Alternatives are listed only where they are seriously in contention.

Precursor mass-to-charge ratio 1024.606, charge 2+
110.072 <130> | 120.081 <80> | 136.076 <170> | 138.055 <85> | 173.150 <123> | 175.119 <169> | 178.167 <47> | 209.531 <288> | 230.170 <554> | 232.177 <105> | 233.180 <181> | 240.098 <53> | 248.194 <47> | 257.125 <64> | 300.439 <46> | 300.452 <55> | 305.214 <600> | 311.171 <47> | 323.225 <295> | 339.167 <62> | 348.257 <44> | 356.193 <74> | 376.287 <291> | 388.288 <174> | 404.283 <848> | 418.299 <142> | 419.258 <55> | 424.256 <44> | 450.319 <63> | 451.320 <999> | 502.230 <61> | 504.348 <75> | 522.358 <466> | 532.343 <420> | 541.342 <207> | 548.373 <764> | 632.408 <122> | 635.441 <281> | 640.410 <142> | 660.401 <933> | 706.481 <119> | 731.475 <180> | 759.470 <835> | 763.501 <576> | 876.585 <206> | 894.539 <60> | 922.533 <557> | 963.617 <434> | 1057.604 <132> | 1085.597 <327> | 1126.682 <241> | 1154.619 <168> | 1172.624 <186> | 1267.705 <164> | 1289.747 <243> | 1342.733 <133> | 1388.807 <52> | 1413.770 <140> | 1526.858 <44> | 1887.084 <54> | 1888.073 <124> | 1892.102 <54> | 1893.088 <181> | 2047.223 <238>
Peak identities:
136.08,immonium Y
257.13,int QQ
305.21,cleaved tag
356.19,int QQV
376.29,a1
404.28,b1
451.32,y1
504.35,a2
522.36,y2
532.34,b2
632.41,a3
635.44,y3
660.40,b3
706.48,y4
731.48,a4
759.47,b4
763.50,y5
876.59,y6
894.54,a5
922.53,b5
963.62,y7
1057.60,a6
1085.60,b6
1126.68,y8
1154.62,b7-H2O
1172.62,b7
1267.71,b8-H2O
1289.75,y9
1342.73,b9
1388.81,y10
1413.77,b10
1526.86,b11
Putative peptide: [TMTpro]-VQQVYYSIGALAK[TMTpro] - confident
Modifications: a TMTpro tag on the N-terminus and a TMTpro tag on K13 | Calculated monoisotopic mass: 2047.1963 Da | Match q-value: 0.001 | Measured neutral mass: 2047.197 Da | Cleavage: one end was not made by the enzyme | Stretches of unproven order: none

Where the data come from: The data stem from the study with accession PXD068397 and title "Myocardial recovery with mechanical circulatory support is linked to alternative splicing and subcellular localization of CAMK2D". Material from Homo sapiens was analysed. The enzyme used for digestion was trypsin. The spectra were recorded on Q Exactive HF-X. The peak lists were processed by MaxQuant, which moves fragments of known charge to their 1+ m/z.